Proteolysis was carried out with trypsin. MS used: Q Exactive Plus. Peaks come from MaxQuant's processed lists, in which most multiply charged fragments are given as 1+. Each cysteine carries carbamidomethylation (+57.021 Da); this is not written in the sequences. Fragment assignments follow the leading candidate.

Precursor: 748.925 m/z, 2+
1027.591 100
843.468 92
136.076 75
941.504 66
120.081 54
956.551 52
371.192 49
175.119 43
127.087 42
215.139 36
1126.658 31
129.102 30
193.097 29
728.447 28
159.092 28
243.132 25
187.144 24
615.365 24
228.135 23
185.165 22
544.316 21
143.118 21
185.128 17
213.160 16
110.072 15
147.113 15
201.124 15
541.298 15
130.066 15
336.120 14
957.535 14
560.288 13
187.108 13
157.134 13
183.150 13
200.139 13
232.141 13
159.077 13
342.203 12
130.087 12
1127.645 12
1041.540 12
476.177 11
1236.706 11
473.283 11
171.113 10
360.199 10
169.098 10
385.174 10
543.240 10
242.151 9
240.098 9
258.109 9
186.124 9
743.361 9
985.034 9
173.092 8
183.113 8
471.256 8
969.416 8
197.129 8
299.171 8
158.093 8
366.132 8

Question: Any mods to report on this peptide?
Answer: No modification to report.

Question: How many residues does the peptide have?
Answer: Peptide length = 14 residues.

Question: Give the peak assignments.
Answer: 175.12 (y1+), 232.14 (y2+), 360.20 (y3+), 473.28 (y4+), 544.32 (y5+), 728.45 (y7+), 843.47 (y8+), 956.55 (y9+), 1027.59 (y10+), 1126.66 (y11+), 243.13 (b2+), 371.19 (b3+), 541.30 (b5+), 158.09 (y1-NH3+), 1236.71 (y12-H2O+), 215.14 (a2+), 143.12 (internal VA-CO), 157.13 (internal AI-CO), 171.11 (internal VA), 185.13 (internal AI), 200.14 (internal QV-CO), 228.14 (internal QV), 240.10 (internal EQ-H2O), 242.15 (internal LQ), 258.11 (internal EQ), 299.17 (internal QVA), 342.20 (internal IDL)

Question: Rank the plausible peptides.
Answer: LEQVAIDLAALQGR
Posterior probability: 0.99
Competing matches: nothing close

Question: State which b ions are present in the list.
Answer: b2, b3 and b5.

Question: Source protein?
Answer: Nicotinate-nucleotide--dimethylbenzimidazole phosphoribosyltransferase (cobT, Q9I465), residues 38 to 51.

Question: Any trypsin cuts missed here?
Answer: Count: 0.

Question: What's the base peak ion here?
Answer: At m/z 1027.591: y10+, corresponding to the last 10 residues (AIDLAALQGR), charge 1+.